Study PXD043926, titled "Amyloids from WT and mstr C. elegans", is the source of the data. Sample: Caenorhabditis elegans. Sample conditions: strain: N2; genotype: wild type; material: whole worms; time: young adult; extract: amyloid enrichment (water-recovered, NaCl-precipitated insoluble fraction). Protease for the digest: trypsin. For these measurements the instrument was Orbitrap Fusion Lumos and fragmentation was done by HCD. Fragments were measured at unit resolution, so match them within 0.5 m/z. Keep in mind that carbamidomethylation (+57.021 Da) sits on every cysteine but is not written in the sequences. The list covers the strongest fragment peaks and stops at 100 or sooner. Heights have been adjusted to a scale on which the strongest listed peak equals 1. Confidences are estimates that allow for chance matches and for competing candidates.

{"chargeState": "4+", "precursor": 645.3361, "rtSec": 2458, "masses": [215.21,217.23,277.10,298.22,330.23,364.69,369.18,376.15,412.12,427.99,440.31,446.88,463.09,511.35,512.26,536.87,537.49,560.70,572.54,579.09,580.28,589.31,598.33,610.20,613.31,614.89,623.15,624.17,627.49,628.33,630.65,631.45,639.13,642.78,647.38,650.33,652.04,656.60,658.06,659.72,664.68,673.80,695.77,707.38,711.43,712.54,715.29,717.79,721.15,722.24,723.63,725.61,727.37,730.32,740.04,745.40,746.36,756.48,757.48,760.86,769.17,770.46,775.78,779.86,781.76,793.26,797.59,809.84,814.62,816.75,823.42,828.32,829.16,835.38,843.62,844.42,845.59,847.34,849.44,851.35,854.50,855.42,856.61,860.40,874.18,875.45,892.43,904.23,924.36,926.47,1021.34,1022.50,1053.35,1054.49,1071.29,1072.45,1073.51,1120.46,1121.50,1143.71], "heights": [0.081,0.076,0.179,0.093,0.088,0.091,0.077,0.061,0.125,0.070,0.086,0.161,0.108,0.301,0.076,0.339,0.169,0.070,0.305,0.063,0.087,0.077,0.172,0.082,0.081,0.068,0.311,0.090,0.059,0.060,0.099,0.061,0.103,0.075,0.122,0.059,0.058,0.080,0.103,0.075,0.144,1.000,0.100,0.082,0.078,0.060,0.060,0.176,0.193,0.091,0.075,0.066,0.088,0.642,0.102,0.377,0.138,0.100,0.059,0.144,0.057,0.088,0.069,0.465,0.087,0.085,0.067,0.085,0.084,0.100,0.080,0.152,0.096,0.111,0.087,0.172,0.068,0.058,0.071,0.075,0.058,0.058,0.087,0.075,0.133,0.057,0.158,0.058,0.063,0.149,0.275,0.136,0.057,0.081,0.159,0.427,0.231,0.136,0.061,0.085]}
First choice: PQGEVSFFEVLTTAPFSHELSKK
Estimated probability: 0.99
Other contenders: none found
PTMs: none | Molecular formula: C119H180N28O36 | Matched intensity: 50% | Bond coverage: 12 of 22 | Taxon: Caenorhabditis elegans | Stretches of unproven order: P1-E4, P15-F16, S17-K23
Identified fragments:
- 828.32: y7
- 1072.45: y9 +PF
- 536.87: y9²⁺
- 1143.71: y10 +A
- 572.54: y10²⁺
- 623.15: y11²⁺ +T
- 673.80: y12²⁺ +T
- 730.32: y13²⁺ +L
- 779.86: y14²⁺ +V
- 844.42: y15²⁺ +E
- 412.12: b4
- 511.35: b5 +V
- 598.33: b6 +S
- 745.40: b7 +F
- 892.43: b8 +F
- 1021.34: b9 +E
- 1120.46: b10 +V
- 1054.49: y9-H2O
- 580.28: b6-H2O
- 727.37: b7-H2O
- 875.45: b8-NH3
- 512.26: b5 isotope
- 746.36: b7 isotope
- 829.16: y7 isotope
- 1022.50: b9 isotope
- 1073.51: y9 isotope
- 1121.50: b10 isotope